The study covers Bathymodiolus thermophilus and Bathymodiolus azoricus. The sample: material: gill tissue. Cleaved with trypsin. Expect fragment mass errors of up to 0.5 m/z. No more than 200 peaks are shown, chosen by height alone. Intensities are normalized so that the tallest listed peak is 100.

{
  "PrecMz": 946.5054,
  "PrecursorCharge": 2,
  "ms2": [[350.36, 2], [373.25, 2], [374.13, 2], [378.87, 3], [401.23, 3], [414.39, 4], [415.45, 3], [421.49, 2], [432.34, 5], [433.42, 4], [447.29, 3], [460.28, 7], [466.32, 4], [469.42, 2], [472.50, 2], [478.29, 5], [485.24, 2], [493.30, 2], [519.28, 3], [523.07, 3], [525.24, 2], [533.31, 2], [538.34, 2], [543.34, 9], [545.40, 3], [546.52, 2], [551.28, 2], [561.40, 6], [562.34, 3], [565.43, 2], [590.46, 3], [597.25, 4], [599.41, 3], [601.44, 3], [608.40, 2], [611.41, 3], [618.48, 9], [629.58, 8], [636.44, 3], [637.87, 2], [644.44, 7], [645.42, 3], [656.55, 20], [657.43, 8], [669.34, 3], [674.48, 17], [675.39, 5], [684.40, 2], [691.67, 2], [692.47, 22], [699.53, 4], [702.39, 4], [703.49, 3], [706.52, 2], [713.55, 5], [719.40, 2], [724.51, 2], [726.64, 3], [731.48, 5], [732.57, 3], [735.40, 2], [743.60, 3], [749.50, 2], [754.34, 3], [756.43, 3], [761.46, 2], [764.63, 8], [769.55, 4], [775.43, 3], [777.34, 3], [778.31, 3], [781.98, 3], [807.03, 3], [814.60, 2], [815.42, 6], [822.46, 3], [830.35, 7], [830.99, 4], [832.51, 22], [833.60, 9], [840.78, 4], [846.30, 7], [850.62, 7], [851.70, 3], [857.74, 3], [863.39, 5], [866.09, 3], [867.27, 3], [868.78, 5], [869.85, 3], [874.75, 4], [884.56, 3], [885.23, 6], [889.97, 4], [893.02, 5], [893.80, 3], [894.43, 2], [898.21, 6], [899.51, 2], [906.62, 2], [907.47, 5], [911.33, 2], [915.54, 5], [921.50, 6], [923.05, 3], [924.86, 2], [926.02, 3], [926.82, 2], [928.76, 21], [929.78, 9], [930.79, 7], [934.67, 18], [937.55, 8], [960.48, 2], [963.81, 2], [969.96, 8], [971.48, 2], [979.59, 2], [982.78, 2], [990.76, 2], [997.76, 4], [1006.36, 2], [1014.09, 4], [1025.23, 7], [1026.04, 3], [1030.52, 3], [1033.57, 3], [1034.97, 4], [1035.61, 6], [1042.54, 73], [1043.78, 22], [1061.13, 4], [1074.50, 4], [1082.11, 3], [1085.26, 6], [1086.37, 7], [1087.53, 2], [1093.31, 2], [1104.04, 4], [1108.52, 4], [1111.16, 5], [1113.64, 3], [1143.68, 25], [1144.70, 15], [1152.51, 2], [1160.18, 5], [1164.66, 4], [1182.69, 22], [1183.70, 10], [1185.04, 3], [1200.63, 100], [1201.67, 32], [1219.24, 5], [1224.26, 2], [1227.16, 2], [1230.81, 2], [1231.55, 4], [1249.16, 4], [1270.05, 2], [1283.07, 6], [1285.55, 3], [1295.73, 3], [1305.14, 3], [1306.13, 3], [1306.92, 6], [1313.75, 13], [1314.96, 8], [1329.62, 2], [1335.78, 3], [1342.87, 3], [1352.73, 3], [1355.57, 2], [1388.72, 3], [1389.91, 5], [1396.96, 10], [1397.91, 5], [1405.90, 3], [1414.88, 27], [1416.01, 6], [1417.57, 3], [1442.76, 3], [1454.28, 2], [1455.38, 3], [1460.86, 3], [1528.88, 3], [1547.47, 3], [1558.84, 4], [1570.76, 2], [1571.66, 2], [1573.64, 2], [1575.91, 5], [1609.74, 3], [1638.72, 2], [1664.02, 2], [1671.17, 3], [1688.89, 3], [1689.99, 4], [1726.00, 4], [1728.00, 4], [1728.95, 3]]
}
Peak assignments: 432.34 (y4); 460.28 (b5-18); 478.29 (b5); 545.40 (y5); 644.44 (y6); 645.42 (y6+i); 674.48 (b7-18); 675.39 (b7-18+i); 692.47 (b7); 731.48 (b8-18); 732.57 (b8-18+i); 743.60 (y7); 832.51 (b9-18); 833.60 (b9-18+i); 1042.54 (y10); 1143.68 (y11); 1144.70 (y11+i); 1182.69 (y12-18); 1183.70 (y12-18+i); 1200.63 (y12); 1201.67 (y12+i); 1295.73 (y13-18); 1313.75 (y13); 1414.88 (y14); 1416.01 (y14+i); 1442.76 (b15-18); 1460.86 (b15); 1575.91 (b16); 1688.89 (b17); 1728.00 (b18-18); 1728.95 (b18-18+i)
Sequence: GSGYITLGTPDSVVLDLGK - 0.99
Modifications: none; Monoisotopic mass: 1890.9939 Da; Error: +1.3 ppm; Intensity explained: 41%; Bond coverage: 11 of 18; Measured neutral mass: 1890.996 Da; Order taken from the database: G1-I5, P10-S12, G18-K19